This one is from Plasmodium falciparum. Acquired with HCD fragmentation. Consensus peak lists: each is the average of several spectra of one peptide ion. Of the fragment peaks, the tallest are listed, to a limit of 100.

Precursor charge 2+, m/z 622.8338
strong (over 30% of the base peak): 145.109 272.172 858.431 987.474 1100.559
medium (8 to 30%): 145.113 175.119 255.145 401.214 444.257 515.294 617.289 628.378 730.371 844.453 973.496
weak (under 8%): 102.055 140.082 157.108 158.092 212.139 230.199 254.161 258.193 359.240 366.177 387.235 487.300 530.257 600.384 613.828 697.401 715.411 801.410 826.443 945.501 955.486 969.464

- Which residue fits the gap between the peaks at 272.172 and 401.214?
  The residue mass of glutamate (E) is 129.043, which matches the gap of 129.042.

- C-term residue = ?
  R, arginine.

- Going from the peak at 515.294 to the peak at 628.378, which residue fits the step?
  The separation is 113.084, consistent with leucine or isoleucine (L/I) at residue mass 113.084.

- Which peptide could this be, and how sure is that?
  {"(+144.10)-LEGALSEEPR": 0.99}

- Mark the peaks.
  102.055: Imm-E
145.109: whole tag
157.108: y(1)-H2O
158.092: y(1)-NH3
175.119: y(1)
230.199: a(1)
254.161: y(2)-H2O
255.145: y(2)-NH3
258.193: b(1)
272.172: y(2)
359.240: a(2)
387.235: b(2)
401.214: y(3)
444.257: b(3)
487.300: a(4)
515.294: b(4)
530.257: y(4)
600.384: a(5)
613.828: precursor-H2O^2
617.289: y(5)
628.378: b(5)
697.401: b(6)-H2O
715.411: b(6)
730.371: y(6)
801.410: y(7)
826.443: b(7)-H2O
844.453: b(7)
858.431: y(8)
945.501: a(8)
955.486: b(8)-H2O
969.464: y(9)-H2O
973.496: b(8)
987.474: y(9)

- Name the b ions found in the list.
  b1, b2, b3, b4, b5, b6, b7 and b8.

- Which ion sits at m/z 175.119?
  Assignment for m/z 175.119: y(1), i.e. the last residue (R), charge 1+.